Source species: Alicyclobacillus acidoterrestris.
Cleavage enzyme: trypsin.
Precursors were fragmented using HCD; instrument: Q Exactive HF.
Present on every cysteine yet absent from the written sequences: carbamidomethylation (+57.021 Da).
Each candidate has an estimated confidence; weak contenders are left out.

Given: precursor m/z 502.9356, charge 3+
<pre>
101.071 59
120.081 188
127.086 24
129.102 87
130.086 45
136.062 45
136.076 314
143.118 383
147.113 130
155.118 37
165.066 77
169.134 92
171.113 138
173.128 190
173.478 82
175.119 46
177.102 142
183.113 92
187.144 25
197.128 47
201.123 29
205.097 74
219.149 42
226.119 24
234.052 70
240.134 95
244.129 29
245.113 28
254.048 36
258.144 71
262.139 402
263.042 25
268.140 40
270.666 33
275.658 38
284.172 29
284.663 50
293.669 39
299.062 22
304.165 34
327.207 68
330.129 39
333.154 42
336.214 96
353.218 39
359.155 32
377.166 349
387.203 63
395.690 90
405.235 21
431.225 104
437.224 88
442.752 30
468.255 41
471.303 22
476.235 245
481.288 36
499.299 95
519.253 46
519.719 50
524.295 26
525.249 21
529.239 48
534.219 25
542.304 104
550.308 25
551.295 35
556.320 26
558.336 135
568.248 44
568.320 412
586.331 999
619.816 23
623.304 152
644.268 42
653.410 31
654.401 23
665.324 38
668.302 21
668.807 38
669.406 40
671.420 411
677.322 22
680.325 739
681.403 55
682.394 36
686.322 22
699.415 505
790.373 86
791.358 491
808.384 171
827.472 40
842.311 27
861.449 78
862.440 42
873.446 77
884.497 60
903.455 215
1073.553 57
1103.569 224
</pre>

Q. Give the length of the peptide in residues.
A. A total of 13 residues.

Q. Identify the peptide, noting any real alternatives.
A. QRLTSIQGFVDDK - 0.99

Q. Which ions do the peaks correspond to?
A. 101.071 a1, 120.081 F immonium, 129.102 y1-H2O, 130.086 y1-NH3, 147.113 y1, 173.128 internal SI-CO, 177.102 internal GF-CO, 183.113 internal SI-H2O, 201.123 internal SI, 205.097 internal GF, 244.129 y2-H2O, 245.113 y2-NH3, 262.139 y2, 268.140 b2-NH3, 284.663 b5-H2O^2, 293.669 b5^2, 304.165 internal GFV, 330.129 internal VDD, 333.154 internal QGF, 359.155 y3-H2O, 377.166 y3, 395.690 y7-H2O^2, 405.235 b7-H2O^2, 442.752 b8^2, 471.303 a4, 476.235 y4, 481.288 b4-H2O, 499.299 b4, 558.336 a5, 568.320 b5-H2O, 586.331 b5, 623.304 y5, 671.420 a6, 680.325 y6, 681.403 b6-H2O, 682.394 b6-NH3, 699.415 b6, 790.373 y7-H2O, 791.358 y7-NH3, 808.384 y7, 827.472 b7, 884.497 b8, 903.455 y8-H2O